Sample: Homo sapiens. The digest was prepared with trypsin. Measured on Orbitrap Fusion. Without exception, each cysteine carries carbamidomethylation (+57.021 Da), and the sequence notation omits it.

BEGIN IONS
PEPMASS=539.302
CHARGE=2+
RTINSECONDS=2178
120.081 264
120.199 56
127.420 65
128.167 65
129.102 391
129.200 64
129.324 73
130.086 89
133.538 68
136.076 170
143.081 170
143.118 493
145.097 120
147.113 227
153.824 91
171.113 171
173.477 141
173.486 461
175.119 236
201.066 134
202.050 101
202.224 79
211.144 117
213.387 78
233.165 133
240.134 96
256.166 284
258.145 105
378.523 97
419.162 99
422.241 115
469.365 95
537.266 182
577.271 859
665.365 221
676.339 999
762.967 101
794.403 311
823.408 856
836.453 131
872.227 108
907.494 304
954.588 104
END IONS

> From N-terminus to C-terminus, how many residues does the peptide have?
The peptide is 9 residues long.

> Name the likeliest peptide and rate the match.
- GLLEKDFQK [confident]

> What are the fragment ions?
147.113	y(1)
422.241	y(3)
537.266	y(4)
665.365	y(5)
794.403	y(6)
907.494	y(7)
171.113	b(2)
129.102	y(1)-H2O
130.086	y(1)-NH3
258.145	y(2)-NH3
143.118	a(2)
120.081	F immonium

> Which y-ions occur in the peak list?
y1, y3, y4, y5, y6 and y7.

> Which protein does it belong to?
Serine hydroxymethyltransferase, cytosolic (SHMT1, P34896), residues 412 to 420.

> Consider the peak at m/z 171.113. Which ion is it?
m/z 171.113 represents b(2), namely the first 2 residues (GL), charge 1+.

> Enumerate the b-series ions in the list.
b2.